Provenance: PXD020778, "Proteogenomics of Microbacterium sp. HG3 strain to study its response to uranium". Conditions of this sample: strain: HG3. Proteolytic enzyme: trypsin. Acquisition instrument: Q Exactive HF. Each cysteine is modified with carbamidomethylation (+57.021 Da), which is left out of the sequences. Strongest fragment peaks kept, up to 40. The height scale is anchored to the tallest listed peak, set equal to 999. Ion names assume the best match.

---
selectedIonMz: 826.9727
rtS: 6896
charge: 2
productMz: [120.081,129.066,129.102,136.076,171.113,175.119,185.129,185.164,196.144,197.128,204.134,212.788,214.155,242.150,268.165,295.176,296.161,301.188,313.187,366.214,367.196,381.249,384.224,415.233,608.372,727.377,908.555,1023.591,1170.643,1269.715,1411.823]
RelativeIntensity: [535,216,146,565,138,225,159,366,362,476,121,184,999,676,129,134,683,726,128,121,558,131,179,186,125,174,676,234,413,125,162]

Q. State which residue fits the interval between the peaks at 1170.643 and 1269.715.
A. Delta = 99.072; match: valine (V) (residue mass 99.068).

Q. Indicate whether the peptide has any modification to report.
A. No modification to report.

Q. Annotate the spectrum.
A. y2 +GK 204.134; y3 +P 301.188; y4 +N 415.233; y9 908.555; y10 +D 1023.591; y11 +F 1170.643; y12 +V 1269.715; b2 +QI 242.150; b3 +A 313.187; b4 +A 384.224; y1-H2O 129.102; b3-H2O 295.176; b3-NH3 296.161; b4-H2O 366.214; b4-NH3 367.196; b7-H2O 727.377; a2 214.155; int AV 171.113; int IA 185.129; int PLG 268.165; int PLGI 381.249; Imm-F 120.081

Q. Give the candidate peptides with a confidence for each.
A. QIAAVFDPLGILNPGK
Confidence in the match: near certain, 99%
Lower-ranked matches: -

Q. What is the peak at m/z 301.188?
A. The identity of the m/z 301.188 peak is y3: the last 3 residues (PGK), charge 1+.

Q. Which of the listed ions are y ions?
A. y2, y3, y4, y9, y10, y11 and y12.

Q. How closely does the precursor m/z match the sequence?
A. The deviation from the calculated m/z of 826.9721 is +0.7 ppm.

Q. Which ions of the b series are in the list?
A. b2, b3 and b4.